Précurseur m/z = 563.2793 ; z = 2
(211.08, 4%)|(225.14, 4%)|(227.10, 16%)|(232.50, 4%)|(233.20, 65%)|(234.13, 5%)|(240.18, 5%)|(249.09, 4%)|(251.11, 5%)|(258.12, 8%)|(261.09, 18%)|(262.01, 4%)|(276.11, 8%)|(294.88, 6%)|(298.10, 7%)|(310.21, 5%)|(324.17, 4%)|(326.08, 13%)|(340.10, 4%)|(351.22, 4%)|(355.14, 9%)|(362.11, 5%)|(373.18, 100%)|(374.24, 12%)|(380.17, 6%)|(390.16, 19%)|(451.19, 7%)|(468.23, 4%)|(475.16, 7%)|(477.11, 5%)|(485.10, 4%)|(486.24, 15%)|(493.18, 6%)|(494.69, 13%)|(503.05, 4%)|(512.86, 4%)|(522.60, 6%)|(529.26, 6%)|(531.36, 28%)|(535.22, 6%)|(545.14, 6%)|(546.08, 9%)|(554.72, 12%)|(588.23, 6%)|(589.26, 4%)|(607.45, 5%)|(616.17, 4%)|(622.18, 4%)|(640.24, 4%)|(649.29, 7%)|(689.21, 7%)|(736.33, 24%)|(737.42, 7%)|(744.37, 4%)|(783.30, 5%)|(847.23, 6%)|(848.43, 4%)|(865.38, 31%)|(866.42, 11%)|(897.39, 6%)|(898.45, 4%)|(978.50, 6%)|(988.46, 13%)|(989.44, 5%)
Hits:
1) M[Oxidation]LESYLPEK | 0.99
Chemical formula: C50H80N10O17S | Explained intensity: 56% | From protein: Uncharacterized oxidoreductase YcsN (ycsN, P42972) | Species: Bacillus subtilis | Order not shown by the fragments: E8-K9
Fragment assignments: {"y2": 276.11, "y3": 373.18, "y4": 486.24, "y5": 649.29, "y6": 736.33, "y7": 865.38, "y8": 978.50, "b2": 261.09, "b3": 390.16, "b4": 477.11, "b5": 640.24, "y2-H2O": 258.12, "y3-H2O": 355.14, "y4-H2O": 468.23, "b5-H2O": 622.18, "a2": 233.20, "a3": 362.11, "y3 M+1": 374.24, "y6 M+1": 737.42, "y7 M+1": 866.42}

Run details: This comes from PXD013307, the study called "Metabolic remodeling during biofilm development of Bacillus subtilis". Sample: Bacillus subtilis subsp. subtilis NCIB 3610 = ATCC 6051 = DSM 10. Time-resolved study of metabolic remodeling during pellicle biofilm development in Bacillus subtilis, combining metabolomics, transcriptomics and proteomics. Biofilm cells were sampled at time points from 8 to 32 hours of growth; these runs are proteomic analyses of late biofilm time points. Proteins were subjected to digestion with trypsin. Ion dissociation was performed by HCD. MS2 resolution: low (0.5 m/z tolerance).